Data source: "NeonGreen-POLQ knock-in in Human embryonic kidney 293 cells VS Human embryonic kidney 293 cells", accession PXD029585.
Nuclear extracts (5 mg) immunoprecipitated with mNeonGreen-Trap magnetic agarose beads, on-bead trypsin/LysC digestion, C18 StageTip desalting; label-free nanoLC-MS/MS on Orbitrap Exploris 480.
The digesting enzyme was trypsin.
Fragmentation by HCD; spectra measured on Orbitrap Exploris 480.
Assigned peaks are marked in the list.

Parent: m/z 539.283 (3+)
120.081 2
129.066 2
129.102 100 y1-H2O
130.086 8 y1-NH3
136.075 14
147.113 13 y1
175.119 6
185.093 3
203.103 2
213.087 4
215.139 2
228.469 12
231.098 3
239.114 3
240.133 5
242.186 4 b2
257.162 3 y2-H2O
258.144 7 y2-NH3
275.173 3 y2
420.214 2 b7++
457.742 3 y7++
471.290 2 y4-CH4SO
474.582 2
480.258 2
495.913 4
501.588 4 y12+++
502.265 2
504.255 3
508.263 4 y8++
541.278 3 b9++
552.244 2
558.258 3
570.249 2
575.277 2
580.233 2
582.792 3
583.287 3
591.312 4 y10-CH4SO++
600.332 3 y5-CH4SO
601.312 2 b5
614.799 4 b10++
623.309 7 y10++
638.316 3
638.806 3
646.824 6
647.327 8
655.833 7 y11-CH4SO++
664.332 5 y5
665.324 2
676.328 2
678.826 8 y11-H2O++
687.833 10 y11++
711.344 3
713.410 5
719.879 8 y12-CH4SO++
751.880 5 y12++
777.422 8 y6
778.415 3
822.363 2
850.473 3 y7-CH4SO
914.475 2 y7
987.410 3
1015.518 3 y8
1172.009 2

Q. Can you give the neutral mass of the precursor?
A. Using (m/z − 1.00728) × 3, the mass is 1614.827 Da.

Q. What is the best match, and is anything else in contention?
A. LKETETHLEM[Oxidation]LQK [99%]